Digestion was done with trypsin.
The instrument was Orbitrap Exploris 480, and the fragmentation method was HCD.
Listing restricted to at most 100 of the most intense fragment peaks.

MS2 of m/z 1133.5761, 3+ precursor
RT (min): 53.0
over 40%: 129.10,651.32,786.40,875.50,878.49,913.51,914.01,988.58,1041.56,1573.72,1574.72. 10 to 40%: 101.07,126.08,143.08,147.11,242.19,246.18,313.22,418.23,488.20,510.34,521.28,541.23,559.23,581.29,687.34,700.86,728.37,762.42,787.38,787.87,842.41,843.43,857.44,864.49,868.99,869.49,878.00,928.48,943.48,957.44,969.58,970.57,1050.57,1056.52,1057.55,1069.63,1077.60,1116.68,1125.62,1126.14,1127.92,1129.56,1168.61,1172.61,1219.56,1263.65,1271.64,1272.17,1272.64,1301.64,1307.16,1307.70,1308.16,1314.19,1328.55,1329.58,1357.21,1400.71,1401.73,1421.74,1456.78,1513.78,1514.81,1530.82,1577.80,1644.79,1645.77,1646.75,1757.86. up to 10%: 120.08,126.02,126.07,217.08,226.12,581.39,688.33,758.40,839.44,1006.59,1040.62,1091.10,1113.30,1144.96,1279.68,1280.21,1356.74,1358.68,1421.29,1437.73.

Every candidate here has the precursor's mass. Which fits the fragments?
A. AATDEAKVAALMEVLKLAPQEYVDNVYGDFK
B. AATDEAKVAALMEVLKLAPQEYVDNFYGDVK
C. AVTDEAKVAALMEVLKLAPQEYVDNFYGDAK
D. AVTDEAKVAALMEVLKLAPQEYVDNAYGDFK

The answer is B.

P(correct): 0.99
Peak labels: 101.07 (Q immonium), 120.08 (F immonium), 129.10 (y1-H2O), 143.08 (b2), 147.11 (y1), 217.08 (internal-TD), 226.12 (b3-H2O), 242.19 (internal-LK), 246.18 (y2), 313.22 (internal-KLA), 418.23 (y4), 488.20 (b5), 521.28 (b11++), 541.23 (b6-H2O), 559.23 (b6), 581.29 (y5), 651.32 (b13++), 687.34 (b7), 700.86 (b14++), 728.37 (y6), 786.40 (b8), 842.41 (y7), 857.44 (b9), 868.99 (b17-H2O++), 869.49 (b17-NH3++), 878.00 (b17++), 878.49 (b17++ 13C), 913.51 (b18++), 914.01 (b18++ 13C), 928.48 (b10), 943.48 (y16++), 957.44 (y8), 1041.56 (b11), 1056.52 (y9), 1127.92 (p-NH3+++), 1172.61 (b12), 1219.56 (y10), 1271.64 (y22++), 1301.64 (b13), 1307.16 (y23++), 1400.71 (b14), 1513.78 (b15), 1573.72 (y13), 1574.72 (y13 13C), 1644.79 (y14), 1757.86 (y15)